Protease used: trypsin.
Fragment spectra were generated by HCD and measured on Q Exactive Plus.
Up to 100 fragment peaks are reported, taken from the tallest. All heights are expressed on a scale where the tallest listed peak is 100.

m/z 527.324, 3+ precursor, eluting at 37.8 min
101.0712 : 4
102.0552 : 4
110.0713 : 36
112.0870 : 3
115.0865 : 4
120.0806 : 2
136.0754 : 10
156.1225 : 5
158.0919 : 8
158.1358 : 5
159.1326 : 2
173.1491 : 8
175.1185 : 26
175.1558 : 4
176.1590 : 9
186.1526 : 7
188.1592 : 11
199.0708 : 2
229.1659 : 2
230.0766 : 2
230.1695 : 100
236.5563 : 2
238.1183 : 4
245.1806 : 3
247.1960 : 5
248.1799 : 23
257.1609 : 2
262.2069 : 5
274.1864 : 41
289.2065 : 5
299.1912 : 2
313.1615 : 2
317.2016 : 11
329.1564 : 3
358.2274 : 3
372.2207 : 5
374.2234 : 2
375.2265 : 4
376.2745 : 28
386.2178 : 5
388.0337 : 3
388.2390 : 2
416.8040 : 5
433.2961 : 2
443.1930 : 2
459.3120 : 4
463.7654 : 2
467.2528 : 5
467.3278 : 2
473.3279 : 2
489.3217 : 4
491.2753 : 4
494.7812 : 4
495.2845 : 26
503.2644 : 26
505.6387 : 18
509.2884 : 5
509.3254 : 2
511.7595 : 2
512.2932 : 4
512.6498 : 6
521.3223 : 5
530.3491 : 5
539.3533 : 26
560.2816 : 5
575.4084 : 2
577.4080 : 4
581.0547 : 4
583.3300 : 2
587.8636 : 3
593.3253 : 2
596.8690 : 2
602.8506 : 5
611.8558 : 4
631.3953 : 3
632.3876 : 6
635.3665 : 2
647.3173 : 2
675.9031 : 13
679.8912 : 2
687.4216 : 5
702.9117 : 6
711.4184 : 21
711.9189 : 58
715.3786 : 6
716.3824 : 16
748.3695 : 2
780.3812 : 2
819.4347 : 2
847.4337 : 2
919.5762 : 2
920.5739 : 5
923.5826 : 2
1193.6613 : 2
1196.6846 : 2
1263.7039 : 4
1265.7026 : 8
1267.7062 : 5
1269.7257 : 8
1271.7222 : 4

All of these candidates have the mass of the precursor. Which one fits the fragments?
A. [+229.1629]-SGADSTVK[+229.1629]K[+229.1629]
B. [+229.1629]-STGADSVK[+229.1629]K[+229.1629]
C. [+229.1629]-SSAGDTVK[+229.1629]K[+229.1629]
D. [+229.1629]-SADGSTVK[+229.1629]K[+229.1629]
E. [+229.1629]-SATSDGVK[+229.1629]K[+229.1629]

Answer: D, [+229.1629]-SADGSTVK[+229.1629]K[+229.1629]. Matched b and y ions by option: 11 for A, 7 for B, 9 for C, 14 for D and 9 for E.

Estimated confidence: 0.99
Fragment annotation:
  230.17 whole tag
  289.21 a1
  317.20 b1
  376.27 y1
  388.24 b2
  416.80 y3(2+)
  467.33 y4(2+)
  503.26 b3
  521.32 precursor-H2O(3+)
  530.35 y6-H2O(2+)
  539.35 y6(2+)
  560.28 b4
  587.86 y7-H2O(2+)
  596.87 y7(2+)
  602.85 b8(2+)
  632.39 y8(2+)
  647.32 b5
  748.37 b6
  819.43 a7
  847.43 b7